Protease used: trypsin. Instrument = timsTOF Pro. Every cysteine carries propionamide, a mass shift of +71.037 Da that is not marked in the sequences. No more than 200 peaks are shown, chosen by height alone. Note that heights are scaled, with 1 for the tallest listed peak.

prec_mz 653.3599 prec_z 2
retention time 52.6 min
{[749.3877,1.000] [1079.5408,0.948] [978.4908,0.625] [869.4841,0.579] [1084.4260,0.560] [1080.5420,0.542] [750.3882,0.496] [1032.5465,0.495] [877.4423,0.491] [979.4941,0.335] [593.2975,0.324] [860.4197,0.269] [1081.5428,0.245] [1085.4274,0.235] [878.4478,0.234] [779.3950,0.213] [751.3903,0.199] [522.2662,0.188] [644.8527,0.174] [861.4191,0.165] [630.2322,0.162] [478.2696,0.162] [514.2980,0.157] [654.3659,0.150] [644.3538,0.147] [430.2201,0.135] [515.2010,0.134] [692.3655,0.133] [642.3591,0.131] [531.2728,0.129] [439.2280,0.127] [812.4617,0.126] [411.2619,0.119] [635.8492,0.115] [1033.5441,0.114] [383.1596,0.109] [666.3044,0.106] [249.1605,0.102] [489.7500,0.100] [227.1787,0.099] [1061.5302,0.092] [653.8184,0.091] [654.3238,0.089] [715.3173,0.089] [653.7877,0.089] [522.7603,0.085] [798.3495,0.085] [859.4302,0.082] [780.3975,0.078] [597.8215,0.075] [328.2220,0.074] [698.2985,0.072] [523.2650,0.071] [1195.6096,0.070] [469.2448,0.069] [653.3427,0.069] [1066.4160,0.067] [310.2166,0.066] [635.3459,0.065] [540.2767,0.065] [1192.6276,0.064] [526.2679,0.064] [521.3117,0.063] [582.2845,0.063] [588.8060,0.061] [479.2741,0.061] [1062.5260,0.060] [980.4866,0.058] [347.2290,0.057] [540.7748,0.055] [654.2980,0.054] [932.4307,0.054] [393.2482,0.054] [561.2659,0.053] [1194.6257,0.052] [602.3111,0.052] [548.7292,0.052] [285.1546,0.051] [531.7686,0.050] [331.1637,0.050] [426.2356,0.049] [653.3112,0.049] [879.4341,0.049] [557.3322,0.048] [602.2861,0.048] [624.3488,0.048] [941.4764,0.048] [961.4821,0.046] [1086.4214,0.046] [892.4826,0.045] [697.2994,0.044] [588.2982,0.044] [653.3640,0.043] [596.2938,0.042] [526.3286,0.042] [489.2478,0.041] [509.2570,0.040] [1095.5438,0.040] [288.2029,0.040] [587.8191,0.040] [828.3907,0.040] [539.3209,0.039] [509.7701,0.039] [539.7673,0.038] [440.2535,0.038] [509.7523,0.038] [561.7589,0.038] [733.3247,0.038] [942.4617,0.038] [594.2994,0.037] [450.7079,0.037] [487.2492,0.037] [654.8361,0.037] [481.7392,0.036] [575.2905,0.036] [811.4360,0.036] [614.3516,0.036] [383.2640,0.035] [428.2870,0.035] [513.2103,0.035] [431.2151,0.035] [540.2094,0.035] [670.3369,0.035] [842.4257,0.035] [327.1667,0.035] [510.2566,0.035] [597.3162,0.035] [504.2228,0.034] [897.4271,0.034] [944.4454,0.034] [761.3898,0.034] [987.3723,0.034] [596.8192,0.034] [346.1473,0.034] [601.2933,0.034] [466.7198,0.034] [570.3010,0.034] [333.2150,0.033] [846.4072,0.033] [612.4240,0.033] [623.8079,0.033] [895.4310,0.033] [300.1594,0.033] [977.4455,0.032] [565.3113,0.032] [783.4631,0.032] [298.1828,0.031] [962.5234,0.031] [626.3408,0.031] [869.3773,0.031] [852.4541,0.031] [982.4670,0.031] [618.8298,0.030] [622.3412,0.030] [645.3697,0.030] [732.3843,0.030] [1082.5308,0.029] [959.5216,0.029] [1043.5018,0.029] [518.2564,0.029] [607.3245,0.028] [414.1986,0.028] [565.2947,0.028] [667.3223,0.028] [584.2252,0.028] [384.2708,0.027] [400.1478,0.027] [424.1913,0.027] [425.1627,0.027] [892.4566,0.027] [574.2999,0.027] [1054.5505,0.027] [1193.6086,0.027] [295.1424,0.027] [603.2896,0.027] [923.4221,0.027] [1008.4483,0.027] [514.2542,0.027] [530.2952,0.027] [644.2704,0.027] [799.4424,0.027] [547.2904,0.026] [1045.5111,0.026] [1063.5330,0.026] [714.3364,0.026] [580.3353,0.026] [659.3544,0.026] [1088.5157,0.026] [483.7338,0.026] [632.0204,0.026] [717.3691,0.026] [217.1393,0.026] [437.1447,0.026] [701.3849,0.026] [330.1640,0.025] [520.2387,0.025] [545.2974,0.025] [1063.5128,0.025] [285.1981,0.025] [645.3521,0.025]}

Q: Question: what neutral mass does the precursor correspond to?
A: From (m/z − 1.00728) × 2 we get 1304.705 Da.

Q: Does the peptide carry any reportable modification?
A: Nope.

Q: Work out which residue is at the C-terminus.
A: Lysine, symbol K.

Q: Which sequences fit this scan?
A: LLTTQGVDMISK (near certain)

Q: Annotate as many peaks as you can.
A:
ion	m/z
b2	227.1787
int QGV	285.1546
b3-H2O	310.2166
b3	328.2220
int TTQ	331.1637
y3	347.2290
b4-H2O	411.2619
y8-H2O++	430.2201
y8++	439.2280
y4	478.2696
y4 isotope	479.2741
y9++	489.7500
y10-H2O++	531.2728
b5-H2O	539.3209
y10++	540.2767
y10++ isotope	540.7748
b5	557.3322
y5-H2O	575.2905
y11-NH3++	588.2982
y5	593.2975
y5 isotope	594.2994
y11++	596.8192
y11++ isotope	597.3162
b6	614.3516
p-H2O++	644.3538
p-H2O++ isotope	644.8527
p-H2O++ 2nd isotope	645.3521
y6	692.3655
y7	749.3877
y7 isotope	750.3882
y7 2nd isotope	751.3903
y8-H2O	859.4302
y8-NH3	860.4197
y8-NH3 isotope	861.4191
y8	877.4423
y8 isotope	878.4478
b9-H2O	941.4764
b9-NH3	942.4617
y9	978.4908
y9 isotope	979.4941
y10-H2O	1061.5302
y10-H2O isotope	1062.5260
y10-H2O 2nd isotope	1063.5330
y10	1079.5408
y10 isotope	1080.5420
y10 2nd isotope	1081.5428
y11	1192.6276

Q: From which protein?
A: Cytoplasmic dynein 1 heavy chain 1 (DYNC1H1, Q14204), residues 4331 to 4342.

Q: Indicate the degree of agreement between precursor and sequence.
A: theoretical_mz=653.3578; error=+3.3 ppm.